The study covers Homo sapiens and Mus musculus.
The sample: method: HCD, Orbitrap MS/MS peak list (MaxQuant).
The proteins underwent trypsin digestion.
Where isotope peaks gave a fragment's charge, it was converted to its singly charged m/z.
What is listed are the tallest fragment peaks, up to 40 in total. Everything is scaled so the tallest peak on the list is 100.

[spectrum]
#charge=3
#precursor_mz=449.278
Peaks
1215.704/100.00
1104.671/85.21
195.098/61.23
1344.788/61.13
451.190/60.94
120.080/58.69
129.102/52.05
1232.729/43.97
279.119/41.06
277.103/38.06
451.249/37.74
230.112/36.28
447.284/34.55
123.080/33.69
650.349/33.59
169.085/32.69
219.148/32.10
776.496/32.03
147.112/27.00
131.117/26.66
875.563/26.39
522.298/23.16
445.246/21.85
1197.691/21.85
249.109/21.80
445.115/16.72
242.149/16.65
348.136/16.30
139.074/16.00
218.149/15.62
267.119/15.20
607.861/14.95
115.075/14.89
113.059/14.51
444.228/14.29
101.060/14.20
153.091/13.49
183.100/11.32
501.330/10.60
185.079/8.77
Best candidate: LQTQVFKLGLAK, probability 99%
Modifications: none
Molecular formula: C63H108N16O16
Calculated mass: 1344.8129 Da
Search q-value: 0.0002
Measured neutral mass: 1344.812 Da
Assignments:
  147.112 y1
  218.149 y2
  776.496 y7
  875.563 y8
  1104.671 y10
  1232.729 y11
  242.149 b2
  129.102 y1-H2O
  1215.704 y11-NH3
  607.861 y11-H2O++
  120.080 imm F